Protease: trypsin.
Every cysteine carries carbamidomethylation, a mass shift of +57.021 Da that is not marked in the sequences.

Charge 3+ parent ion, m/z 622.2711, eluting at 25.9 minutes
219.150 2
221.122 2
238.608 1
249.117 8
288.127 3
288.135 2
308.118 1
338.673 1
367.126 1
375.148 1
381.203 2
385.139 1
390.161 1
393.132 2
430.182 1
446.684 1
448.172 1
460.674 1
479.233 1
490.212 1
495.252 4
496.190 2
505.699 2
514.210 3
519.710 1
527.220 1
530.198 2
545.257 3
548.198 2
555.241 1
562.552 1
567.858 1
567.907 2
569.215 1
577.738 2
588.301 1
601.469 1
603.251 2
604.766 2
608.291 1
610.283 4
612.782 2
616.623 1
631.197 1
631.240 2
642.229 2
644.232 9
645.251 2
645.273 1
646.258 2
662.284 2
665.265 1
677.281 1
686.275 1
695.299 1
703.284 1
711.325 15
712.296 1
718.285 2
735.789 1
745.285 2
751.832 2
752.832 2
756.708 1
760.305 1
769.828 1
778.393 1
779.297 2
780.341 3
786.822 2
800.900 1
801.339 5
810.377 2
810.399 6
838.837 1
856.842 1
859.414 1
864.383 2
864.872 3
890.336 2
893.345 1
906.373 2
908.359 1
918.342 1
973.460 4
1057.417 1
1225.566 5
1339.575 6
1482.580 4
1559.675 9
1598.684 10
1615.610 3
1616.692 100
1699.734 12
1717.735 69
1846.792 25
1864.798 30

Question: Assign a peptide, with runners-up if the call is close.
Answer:
1) FTGGYDHNYVTDNYAK (99%)

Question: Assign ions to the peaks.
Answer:
- b3-H2O, 288.135
- b8(2+), 446.684
- y4, 495.252
- b9-NH3(2+), 519.710
- int. YDHN, 530.198
- b10(2+), 577.738
- y5, 610.283
- y10(2+), 612.782
- b12-NH3(2+), 677.281
- y6, 711.325
- y12(2+), 751.832
- b7-H2O, 760.305
- y13(2+), 780.341
- y7, 810.399
- y8, 973.460
- y11, 1339.575
- y13, 1559.675
- y14-H2O, 1598.684
- y14, 1616.692
- y15-H2O, 1699.734
- y15, 1717.735
- prec, 1864.798

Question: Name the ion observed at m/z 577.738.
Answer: That's b10(2+) at m/z 577.738, in other words the first 10 residues (FTGGYDHNYV), charge 2+.

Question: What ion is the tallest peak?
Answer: The ion at m/z 1616.692 is y14, corresponding to the last 14 residues (GGYDHNYVTDNYAK), charge 1+.

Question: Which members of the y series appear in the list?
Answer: y4, y5, y6, y7, y8, y10, y11, y12, y13, y14 and y15.